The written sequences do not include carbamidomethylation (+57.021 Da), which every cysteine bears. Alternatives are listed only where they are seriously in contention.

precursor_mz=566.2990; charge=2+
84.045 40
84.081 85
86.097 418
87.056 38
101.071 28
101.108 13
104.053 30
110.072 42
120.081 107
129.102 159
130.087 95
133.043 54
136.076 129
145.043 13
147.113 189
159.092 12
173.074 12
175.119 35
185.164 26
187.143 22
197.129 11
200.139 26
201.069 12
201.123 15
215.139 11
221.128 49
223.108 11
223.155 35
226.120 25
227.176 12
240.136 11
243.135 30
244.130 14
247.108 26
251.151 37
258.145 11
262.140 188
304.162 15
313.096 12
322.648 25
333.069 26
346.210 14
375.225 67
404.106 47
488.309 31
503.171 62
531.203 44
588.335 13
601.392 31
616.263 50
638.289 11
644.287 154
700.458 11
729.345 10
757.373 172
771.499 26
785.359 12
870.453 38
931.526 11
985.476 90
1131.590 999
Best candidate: KEEAEGLVEK (good, 90%)
PTMs: none | Formula: C48H82N12O19 | Monoisotopic mass: 1130.5819 Da | Precursor error: +1.3 ppm | Intensity explained: 63% | Backbone bonds with an ion: 4 of 9 | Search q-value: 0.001 | Protein match: Uncharacterized protein (NEMVEDRAFT_v1g167968, A7S9D2) | Protein positions: 115-124 | Measured neutral mass: 1130.583 Da | Order taken from the database: K1-E2, E3-G6, V8-E9
Peak identities:
  84.045 E-H2O immonium
  84.081 K-NH3 immonium
  86.097 L/I immonium
  101.108 a1
  129.102 y1-H2O
  130.087 y1-NH3
  147.113 y1
  240.136 b2-H2O
  258.145 b2
  322.648 b6^2
  375.225 y3
  488.309 y4
  644.287 b6
  757.373 b7
  985.476 b9
  1131.590 prec

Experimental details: Taxonomy: Nematostella vectensis. The protease used was trypsin. The instrument was Q Exactive. These are deconvoluted peaks, so an ion of higher charge, the precursor included, can appear at its 1+ m/z.